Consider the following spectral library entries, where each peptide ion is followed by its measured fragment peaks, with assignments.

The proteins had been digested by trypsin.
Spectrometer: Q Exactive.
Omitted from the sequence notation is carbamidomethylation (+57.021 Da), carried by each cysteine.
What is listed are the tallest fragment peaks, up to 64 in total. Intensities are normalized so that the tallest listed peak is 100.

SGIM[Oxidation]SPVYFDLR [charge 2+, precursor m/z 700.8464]
157.097 / 7 = SP-CO internal
158.093 / 4 = y(1)-NH3
159.092 / 4
169.134 / 16 = PV-CO internal
171.113 / 10 = GI internal
173.128 / 4
175.107 / 8
175.120 / 24 = y(1)
180.102 / 13
183.149 / 3
185.092 / 25 = SP internal
185.165 / 5
187.145 / 9
197.129 / 12 = PV internal
199.181 / 9
201.124 / 4
203.102 / 15
204.135 / 10
207.080 / 12 = M[Oxidation]S-CO internal
215.139 / 12
228.134 / 11
230.151 / 8 = a(3)
235.075 / 21 = M[Oxidation]S internal
240.135 / 10 = b(3)-H2O
249.160 / 14
250.120 / 4
254.151 / 4
258.145 / 55 = b(3)
261.126 / 3 = IM[Oxidation] internal
266.151 / 4 = SPV-H2O internal
277.154 / 4
283.144 / 3
284.158 / 8 = SPV internal
288.203 / 100 = y(2)
293.113 / 4
298.176 / 21
318.148 / 4 = GIM[Oxidation] internal
341.183 / 4 = b(4)-CH4SO
367.198 / 12
377.186 / 3 = a(4)
403.230 / 10 = y(3)
405.181 / 17 = b(4)
464.216 / 12
474.200 / 5 = b(5)-H2O
481.239 / 17
550.297 / 11 = y(4)
594.329 / 14
645.331 / 8
693.397 / 8
713.365 / 29 = y(5)
794.440 / 14
812.421 / 14
892.453 / 3 = y(7)-NH3
905.476 / 8
909.484 / 100 = y(7)
923.483 / 23
978.507 / 8 = y(8)-H2O
996.514 / 79 = y(8)
1079.556 / 20 = y(9)-CH4SO
1086.547 / 25
1143.544 / 16 = y(9)
1144.564 / 8
1182.607 / 3
1199.634 / 8
Certainty: 99%